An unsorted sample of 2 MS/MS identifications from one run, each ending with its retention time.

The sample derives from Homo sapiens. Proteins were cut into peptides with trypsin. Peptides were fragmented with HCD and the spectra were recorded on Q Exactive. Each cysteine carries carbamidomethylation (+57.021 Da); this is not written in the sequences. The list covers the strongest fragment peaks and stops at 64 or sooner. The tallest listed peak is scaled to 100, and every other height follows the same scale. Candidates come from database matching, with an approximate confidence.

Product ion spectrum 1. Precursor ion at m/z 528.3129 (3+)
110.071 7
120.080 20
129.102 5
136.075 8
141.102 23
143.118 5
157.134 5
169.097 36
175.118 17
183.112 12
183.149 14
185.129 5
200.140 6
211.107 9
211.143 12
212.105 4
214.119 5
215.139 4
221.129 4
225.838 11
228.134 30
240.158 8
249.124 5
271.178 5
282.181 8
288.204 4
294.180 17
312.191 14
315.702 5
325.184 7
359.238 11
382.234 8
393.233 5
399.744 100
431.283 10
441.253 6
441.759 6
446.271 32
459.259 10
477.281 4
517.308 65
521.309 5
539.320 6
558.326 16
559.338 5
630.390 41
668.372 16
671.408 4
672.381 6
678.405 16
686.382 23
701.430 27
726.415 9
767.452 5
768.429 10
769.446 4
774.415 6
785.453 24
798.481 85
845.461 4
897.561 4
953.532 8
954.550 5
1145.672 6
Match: LNPLTFVPAIASAIR
Confidence in the match: 99%
Competing matches: none in contention
Assigned peaks:
- 175.118: y1
- 288.204: y2
- 359.238: y3
- 446.271: y4
- 517.308: y5
- 630.390: y6
- 315.702: y6++
- 701.430: y7
- 798.481: y8
- 399.744: y8++
- 897.561: y9
- 1145.672: y11
- 678.405: y13++
- 228.134: b2
- 325.184: b3
- 539.320: b5
- 686.382: b6
- 785.453: b7
- 953.532: b9
- 271.178: y2-NH3
- 726.415: y14-H2O++
- 211.107: b2-NH3
- 521.309: b5-H2O
- 668.372: b6-H2O
- 767.452: b7-H2O
- 768.429: b7-NH3
- 200.140: a2
- 141.102: int. PA-CO
- 157.134: int. AI-CO
- 169.097: int. PA
- 183.149: int. PL-CO
- 185.129: int. AI
- 211.143: int. PL
- 215.139: int. LT
- 221.129: int. TF-CO
- 249.124: int. TF
- 282.181: int. PAI
- 294.180: int. PLT-H2O
- 312.191: int. PLT
- 459.259: int. PLTF
- 558.326: int. PLTFV
- 120.080: imm F
Eluted at 115.6 min

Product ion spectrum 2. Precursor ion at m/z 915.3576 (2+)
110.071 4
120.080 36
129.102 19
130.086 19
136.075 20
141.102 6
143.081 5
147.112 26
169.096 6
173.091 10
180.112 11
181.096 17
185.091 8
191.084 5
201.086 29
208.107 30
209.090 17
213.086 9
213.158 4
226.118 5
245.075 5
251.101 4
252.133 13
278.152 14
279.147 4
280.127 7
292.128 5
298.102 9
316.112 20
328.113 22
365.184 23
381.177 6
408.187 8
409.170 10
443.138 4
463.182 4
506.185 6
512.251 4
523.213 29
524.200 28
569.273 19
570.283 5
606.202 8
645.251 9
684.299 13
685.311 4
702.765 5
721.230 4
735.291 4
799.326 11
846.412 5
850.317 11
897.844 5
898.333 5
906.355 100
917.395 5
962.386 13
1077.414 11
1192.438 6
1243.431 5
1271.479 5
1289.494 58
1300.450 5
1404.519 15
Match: QPAEDPDDYDDGFSMK
Confidence in the match: 99%
Competing matches: none in contention
Assigned peaks:
- 147.112: y1
- 278.152: y2
- 365.184: y3
- 512.251: y4
- 569.273: y5
- 684.299: y6
- 799.326: y7
- 962.386: y8
- 1077.414: y9
- 1192.438: y10
- 1289.494: y11
- 645.251: y11++
- 1404.519: y12
- 702.765: y12++
- 226.118: b2
- 129.102: y1-H2O
- 130.086: y1-NH3
- 1271.479: y11-H2O
- 208.107: b2-H2O
- 209.090: b2-NH3
- 279.147: b3-H2O
- 280.127: b3-NH3
- 408.187: b4-H2O
- 409.170: b4-NH3
- 523.213: b5-H2O
- 524.200: b5-NH3
- 735.291: b7-H2O
- 850.317: b8-H2O
- 1243.431: b11-H2O
- 1300.450: b12-H2O
- 906.355: precursor-H2O++
- 141.102: int. PA-CO
- 169.096: int. PA
- 173.091: int. AE-CO
- 185.091: int. DP-CO
- 201.086: int. AE
- 213.086: int. DP
- 245.075: int. ED
- 292.128: int. GFS
- 298.102: int. AED-H2O
- 316.112: int. AED
- 328.113: int. DPD
- 443.138: int. DPDD
- 606.202: int. PDDYD
- 721.230: int. PDDYDD
- 120.080: imm F
- 136.075: imm Y
Eluted at 84.8 min